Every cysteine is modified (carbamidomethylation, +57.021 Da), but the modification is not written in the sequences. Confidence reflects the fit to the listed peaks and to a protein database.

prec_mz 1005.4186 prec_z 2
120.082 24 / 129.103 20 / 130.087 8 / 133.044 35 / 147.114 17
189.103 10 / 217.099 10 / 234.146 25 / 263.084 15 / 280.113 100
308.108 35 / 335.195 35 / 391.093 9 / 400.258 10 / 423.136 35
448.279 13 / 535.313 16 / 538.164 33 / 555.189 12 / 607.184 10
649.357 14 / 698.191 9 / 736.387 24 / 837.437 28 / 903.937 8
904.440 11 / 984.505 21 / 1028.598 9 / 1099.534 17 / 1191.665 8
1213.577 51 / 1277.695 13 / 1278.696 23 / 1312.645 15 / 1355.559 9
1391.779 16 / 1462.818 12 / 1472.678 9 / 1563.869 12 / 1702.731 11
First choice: CFDDCVNDFTSNSLTSK
ID confidence: high
Mods: only the fixed ones
Molecular formula: C82H124N22O33S2
Theoretical neutral mass: 2008.8143 Da
Precursor mass error: +4.2 ppm
Bond coverage: 15 of 16
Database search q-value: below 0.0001
Taxon: Candida albicans
Observed mass: 2008.823 Da
Order not shown by the fragments: C1-F2
Peak labels: y1 (147.114); y2 (234.146); y3 (335.195); y4 (448.279); y5 (535.313); y6 (649.357); y7 (736.387); y8 (837.437); y9 (984.505); y10 (1099.534); y11 (1213.577); y12 (1312.645); y13 (1472.678); y15 (1702.731); b2 (308.108); b3 (423.136); b4 (538.164); b5 (698.191); y1-H2O (129.103); y1-NH3 (130.087); a1 (133.044); a2 (280.113); int DDC (391.093); imm. F (120.082)

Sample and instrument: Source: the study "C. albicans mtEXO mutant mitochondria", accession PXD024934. Taxon: Candida albicans. Experimental condition: material: isolated mitochondria; extract: FASP trypsin digest. The peptides result from digestion with trypsin. Mass spectrometer: LTQ Orbitrap Elite. Fragmentation method: HCD.